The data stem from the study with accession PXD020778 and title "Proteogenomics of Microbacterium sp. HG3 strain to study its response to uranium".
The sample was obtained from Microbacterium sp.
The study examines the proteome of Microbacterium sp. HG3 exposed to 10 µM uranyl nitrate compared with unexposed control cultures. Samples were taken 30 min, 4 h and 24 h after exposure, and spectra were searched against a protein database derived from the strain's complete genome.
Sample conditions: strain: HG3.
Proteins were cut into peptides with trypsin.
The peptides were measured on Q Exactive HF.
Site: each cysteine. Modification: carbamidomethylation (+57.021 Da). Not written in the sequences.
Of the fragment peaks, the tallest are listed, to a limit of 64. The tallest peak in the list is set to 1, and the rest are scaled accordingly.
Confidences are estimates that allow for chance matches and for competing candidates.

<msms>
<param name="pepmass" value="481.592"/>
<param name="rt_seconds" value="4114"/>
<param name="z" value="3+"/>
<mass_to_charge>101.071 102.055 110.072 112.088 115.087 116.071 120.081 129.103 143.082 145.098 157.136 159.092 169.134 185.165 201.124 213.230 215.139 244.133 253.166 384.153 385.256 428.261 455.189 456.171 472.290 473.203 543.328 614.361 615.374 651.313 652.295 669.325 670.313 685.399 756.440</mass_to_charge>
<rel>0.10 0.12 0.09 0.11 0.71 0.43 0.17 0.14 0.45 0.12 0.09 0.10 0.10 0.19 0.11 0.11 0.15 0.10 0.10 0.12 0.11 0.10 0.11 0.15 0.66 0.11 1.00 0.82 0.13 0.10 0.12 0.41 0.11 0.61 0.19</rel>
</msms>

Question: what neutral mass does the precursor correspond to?
With 1.00728 as the proton mass, (m/z − 1.00728) × 3 = 1441.754 Da.

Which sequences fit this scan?
QSADALTAAAASLRP [99%]

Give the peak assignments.
101.07 (a1+); 112.09 (imm R-NH3); 115.09 (int(AA-CO)); 116.07 (y1+); 143.08 (int(AA)); 201.12 (int(SL)); 215.14 (int(LT)); 244.13 (int(TAA)); 384.15 (b4-H2O+); 385.26 (y3+); 428.26 (int(ASLR)); 455.19 (b5-H2O+); 456.17 (b5-NH3+); 472.29 (y4+); 473.20 (b5+); 543.33 (y5+); 614.36 (y6+); 669.33 (b7-H2O+); 670.31 (b7-NH3+); 685.40 (y7+); 756.44 (y8+)

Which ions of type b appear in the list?
b5.